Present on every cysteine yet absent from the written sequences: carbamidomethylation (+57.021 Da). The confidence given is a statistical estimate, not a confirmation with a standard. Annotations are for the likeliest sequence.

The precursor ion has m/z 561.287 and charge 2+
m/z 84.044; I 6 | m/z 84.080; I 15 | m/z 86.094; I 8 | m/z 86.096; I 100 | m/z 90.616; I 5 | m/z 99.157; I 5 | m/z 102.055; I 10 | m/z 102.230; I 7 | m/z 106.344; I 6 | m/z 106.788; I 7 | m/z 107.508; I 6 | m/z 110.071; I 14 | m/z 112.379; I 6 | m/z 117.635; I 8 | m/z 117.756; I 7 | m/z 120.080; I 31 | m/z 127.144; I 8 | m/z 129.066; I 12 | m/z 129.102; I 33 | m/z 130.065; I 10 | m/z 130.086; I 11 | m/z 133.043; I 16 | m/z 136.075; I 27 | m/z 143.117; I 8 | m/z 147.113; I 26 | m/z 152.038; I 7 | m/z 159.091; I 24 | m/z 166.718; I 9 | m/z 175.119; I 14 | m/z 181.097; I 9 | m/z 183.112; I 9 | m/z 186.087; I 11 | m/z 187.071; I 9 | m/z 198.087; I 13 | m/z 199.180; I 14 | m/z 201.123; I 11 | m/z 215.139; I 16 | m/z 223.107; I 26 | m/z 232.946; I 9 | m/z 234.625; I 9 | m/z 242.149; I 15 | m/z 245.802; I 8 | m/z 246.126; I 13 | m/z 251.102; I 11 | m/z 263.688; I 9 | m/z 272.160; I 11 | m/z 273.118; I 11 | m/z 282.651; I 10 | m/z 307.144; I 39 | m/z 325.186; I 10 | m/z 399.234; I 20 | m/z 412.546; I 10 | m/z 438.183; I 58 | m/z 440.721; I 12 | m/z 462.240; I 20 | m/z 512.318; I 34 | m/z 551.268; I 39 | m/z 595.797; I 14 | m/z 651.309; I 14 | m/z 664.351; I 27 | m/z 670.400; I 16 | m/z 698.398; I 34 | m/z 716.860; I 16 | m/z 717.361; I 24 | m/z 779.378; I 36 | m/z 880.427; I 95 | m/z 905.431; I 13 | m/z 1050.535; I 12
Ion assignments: 84.080: K-NH3 immonium | 86.096: L/I immonium | 129.066: b2 | 129.102: y1-H2O | 130.086: y1-NH3 | 133.043: C(cam) immonium | 147.113: y1 | 215.139: internal IT | 242.149: b3 | 272.160: internal GIT | 307.144: y2 | 325.186: b4-H2O | 438.183: y3 | 440.721: y7++ | 551.268: y4 | 664.351: y5 | 779.378: y6 | 880.427: y7 | 1050.535: y9
Putative peptide: AGITDIIMCK
Match confidence: very strong, 99%
Modifications: only the fixed ones
Elemental formula: C47H84N12O15S2
Share of listed intensity explained: 48%
Bond coverage: 9 of 9
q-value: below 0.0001
Protein: Lon protease (lon, A0A2M8TTH5)
Residues: 757-766
Organism: Prevotella intermedia
Measured neutral mass: 1120.559 Da
Residues the ladder does not order: none

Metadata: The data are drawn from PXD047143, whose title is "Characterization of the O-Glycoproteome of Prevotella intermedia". Sampled organism(s): Prevotella intermedia ATCC 25611 = DSM 20706. Experimental condition: strain: ATCC 25611. The peptides come from proteins digested with trypsin. Instrument: Orbitrap Fusion Lumos.